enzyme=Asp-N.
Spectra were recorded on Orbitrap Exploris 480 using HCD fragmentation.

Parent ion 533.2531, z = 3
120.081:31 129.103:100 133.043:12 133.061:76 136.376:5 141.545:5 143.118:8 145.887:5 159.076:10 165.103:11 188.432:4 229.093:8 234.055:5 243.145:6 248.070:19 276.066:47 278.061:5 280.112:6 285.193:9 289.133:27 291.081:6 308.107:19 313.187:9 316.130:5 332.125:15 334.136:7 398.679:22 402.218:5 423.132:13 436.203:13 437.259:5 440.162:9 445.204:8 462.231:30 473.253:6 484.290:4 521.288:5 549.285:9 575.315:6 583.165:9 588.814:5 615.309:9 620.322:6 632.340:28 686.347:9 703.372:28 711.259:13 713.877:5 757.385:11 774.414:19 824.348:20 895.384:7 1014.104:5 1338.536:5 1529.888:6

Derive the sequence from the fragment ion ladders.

The precursor appears at m/z 533.2531 with charge 3+; its neutral mass is 1596.737 Da.

From a start of water plus a proton (19.018), the y ions read from the C-terminal end:
y(n) 334.136: +315.118 = a gap that fits E + W (order open)
y(n) 462.231: +128.095 = K
y(n) 575.315: +113.084 = L/I
y(n) 632.340: +57.025 = G
y(n) 703.372: +71.032 = A
y(n) 774.414: +71.042 = A
What is left from the last y ion to MH+: 823.33 = a stretch that the mass alone does not identify

b ladder (N-terminus first), start = proton (1.007):
b2 276.066: +275.059 = a gap that fits C(+57.02) + D (order open)
b3 423.132: +147.066 = F
b4 583.165: +160.033 = C(+57.02)
b5 711.259: +128.094 = K
b6 824.348: +113.089 = L/I
b7 895.384: +71.036 = A

Together the steps give {275.059}FC[Carbamidomethyl]KLAAGLK{315.118}, with each open stretch written as its mass. Any L could be I.

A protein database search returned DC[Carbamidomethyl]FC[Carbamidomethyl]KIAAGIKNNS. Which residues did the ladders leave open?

DC[Carbamidomethyl] accounts for the 275.059 gap (calc. 275.058).
NNS accounts for the 315.118 gap (calc. 315.118).
Calculated mass 1596.739 Da; observed 1596.737 Da.

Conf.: firm
Marked peaks: F immonium 120.081, C(cam) immonium 133.043, internal-NN 229.093, internal-KN 243.145, a(2) 248.070, b(2) 276.066, internal-C[Carbamidomethyl]F-CO 280.112, internal-C[Carbamidomethyl]K 289.133, internal-C[Carbamidomethyl]F 308.107, internal-IAAG 313.187, y(3)-H2O 316.130, y(3) 334.136, internal-C[Carbamidomethyl]KI 402.218, b(3) 423.132, internal-FC[Carbamidomethyl]K 436.203, y(4)-NH3 445.204, y(4) 462.231, internal-C[Carbamidomethyl]KIA 473.253, internal-FC[Carbamidomethyl]KI 549.285, y(5) 575.315, b(4) 583.165, y(6)-NH3 615.309, y(6) 632.340, y(7)-NH3 686.347, y(7) 703.372, b(5) 711.259, y(8)-NH3 757.385, y(8) 774.414, b(6) 824.348, b(7) 895.384